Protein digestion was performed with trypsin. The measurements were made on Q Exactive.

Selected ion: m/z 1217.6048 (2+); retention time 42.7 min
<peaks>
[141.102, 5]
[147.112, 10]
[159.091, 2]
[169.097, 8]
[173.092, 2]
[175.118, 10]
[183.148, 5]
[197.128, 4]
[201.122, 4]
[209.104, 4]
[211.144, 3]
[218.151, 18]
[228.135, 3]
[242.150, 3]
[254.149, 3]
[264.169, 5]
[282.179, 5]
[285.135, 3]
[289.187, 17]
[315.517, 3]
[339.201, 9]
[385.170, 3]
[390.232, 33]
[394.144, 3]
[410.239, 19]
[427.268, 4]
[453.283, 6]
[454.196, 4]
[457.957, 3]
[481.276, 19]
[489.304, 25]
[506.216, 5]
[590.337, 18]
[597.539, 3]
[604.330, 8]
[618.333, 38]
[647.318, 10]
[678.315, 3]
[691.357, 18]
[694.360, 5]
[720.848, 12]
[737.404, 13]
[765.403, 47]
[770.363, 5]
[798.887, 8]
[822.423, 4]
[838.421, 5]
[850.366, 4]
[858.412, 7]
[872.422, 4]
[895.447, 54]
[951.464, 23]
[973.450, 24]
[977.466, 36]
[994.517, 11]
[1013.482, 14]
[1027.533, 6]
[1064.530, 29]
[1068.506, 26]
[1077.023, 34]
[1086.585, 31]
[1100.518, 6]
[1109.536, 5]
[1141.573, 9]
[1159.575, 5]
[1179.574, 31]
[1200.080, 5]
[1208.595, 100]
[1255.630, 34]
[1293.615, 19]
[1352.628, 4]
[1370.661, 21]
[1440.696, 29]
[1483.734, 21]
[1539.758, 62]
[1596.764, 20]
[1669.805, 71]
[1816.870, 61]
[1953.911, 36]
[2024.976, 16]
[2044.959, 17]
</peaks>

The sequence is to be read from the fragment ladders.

A precursor at m/z 1217.6048 with charge 2+ means a neutral mass of 2433.195 Da.

y ladder, read from the C-terminal end, beginning with water plus a proton (19.018):
y1 147.112: +128.094 = K
y2 218.151: +71.039 = A
y3 289.187: +71.036 = A
y4 390.232: +101.045 = T
y5 489.304: +99.072 = V
y6 604.330: +115.026 = D
y7 691.357: +87.027 = S
y8 838.421: +147.064 = F
y9 895.447: +57.026 = G
y10 994.517: +99.070 = V
y11 1141.573: +147.056 = F
y12 1255.630: +114.057 = N
y13 1370.661: +115.031 = D
y14 1483.734: +113.073 = L/I
y(n) 1669.805: +186.071 = a gap that could be W, or A + D, or E + G
y(n) 1816.870: +147.065 = F
y(n) 1953.911: +137.041 = H
MH+ minus the last y ion: 480.29 = a gap, left open

b series read N-terminus first; origin at a proton (1.007):
b2 169.097: +168.090 = a gap that could be A + P
b3 282.179: +113.082 = L/I
b4 410.239: +128.060 = Q
b5 481.276: +71.037 = A
b6 618.333: +137.057 = H
b7 765.403: +147.070 = F
b8 822.423: +57.020 = G
b9 951.464: +129.041 = E
b11 1179.574: +228.110 = a gap that could be D + L/I, or E + V, or M + P
b12 1293.615: +114.041 = N
b13 1440.696: +147.081 = F
b14 1539.758: +99.062 = V
b15 1596.764: +57.006 = G
b(n) 2044.959: +448.195 = a gap, left open

The steps fix [gap 168.090]LQAHFGELDNFVGFSDVTAAK, where a mass stands for residues that they leave open. Leu and Ile weigh the same, so both are written L.

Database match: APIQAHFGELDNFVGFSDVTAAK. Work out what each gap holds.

168.090: AP, 168.090 by calculation
Whole peptide: calculated 2433.196 Da, measured 2433.195.

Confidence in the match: confident
Annotation: a2 = 141.10, y1 = 147.11, b2 = 169.10, int(TA) = 173.09, int(PI-CO) = 183.15, y2-NH3 = 201.12, int(AH) = 209.10, int(PI) = 211.14, y2 = 218.15, int(IQ) = 242.15, b3-H2O = 264.17, b3 = 282.18, int(HF) = 285.14, y3 = 289.19, int(PIQ) = 339.20, y4 = 390.23, b4 = 410.24, a5 = 453.28, b5 = 481.28, y5 = 489.30, a6 = 590.34, y6 = 604.33, b6 = 618.33, b12++ = 647.32, y7 = 691.36, int(PIQAHF) = 694.36, b13++ = 720.85, a7 = 737.40, b7 = 765.40, b15++ = 798.89, b8 = 822.42, y8 = 838.42, b16++ = 872.42, y9 = 895.45, b9 = 951.46, b18++ = 973.45, y18++ = 977.47, y10 = 994.52, y20-NH3++ = 1068.51, y20++ = 1077.02, b21-NH3++ = 1100.52, y11 = 1141.57, b11 = 1179.57, parent-H2O++ = 1208.60, y12 = 1255.63, b12 = 1293.62, y13-H2O = 1352.63, y13 = 1370.66, b13 = 1440.70, y14 = 1483.73, b14 = 1539.76, b15 = 1596.76, y16 = 1669.81, y17 = 1816.87, y18 = 1953.91, y19 = 2024.98, b19 = 2044.96